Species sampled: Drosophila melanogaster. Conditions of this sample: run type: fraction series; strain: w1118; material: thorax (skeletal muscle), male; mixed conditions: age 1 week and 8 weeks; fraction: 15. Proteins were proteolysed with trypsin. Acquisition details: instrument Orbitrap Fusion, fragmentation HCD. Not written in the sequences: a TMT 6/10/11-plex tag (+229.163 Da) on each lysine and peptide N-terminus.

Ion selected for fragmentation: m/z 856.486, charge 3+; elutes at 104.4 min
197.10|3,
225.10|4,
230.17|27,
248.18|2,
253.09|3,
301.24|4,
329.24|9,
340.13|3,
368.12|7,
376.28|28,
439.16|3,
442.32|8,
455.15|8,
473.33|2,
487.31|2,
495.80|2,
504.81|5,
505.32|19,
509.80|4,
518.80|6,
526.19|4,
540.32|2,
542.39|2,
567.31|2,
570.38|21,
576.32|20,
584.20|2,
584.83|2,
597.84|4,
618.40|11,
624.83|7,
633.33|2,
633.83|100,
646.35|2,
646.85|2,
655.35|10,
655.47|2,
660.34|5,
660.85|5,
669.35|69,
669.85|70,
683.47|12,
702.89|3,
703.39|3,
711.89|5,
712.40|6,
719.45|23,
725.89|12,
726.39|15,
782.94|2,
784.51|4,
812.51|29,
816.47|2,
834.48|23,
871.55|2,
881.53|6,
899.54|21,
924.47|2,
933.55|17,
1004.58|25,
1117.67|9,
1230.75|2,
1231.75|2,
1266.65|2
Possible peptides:
1) VLQLESHDDALIAVDTLEK [very high]
PTMs: only the fixed ones; Formula: C108[13C]8H193N25[15N]2O37; Matched intensity: 91%; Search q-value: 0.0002; Taxon: Drosophila melanogaster; Residues the ladder does not order: none
Ions assigned: y1 +K (376.28) | y2 +E (505.32) | y3 +L (618.40) | y4 +T (719.45) | y5 +D (834.48) | y6 +V (933.55) | y7 +A (1004.58) | y8 +I (1117.67) | y9 +L (1230.75) | b1 +V (329.24) | b2 +L (442.32) | b3 +Q (570.38) | b4 +L (683.47) | b5 +E (812.51) | b6 +S (899.54) | b7^2+ +H (518.80) | b8^2+ +D (576.32) | b9 +D (1266.65) | b9^2+ (633.83) | b10^2+ +A (669.35) | b11^2+ +L (725.89) | y2-H2O (487.31) | y5-H2O (816.47) | b6-H2O (881.53) | b7-H2O^2+ (509.80) | b8-H2O^2+ (567.31) | b9-H2O^2+ (624.83) | b10-H2O^2+ (660.34) | a1 (301.24) | a3 (542.39) | a4 (655.47) | a5 (784.51) | a6 (871.55) | internal SH-CO (197.10) | internal SH (225.10) | internal HD (253.09) | internal SHD (340.13) | internal HDD (368.12) | internal HDDA (439.16) | internal SHDD (455.15) | tag ion (230.17) | b10-H2O^2+ iso1 (660.85) | b10^2+ iso1 (669.85) | b11^2+ iso1 (726.39) | y9 iso1 (1231.75)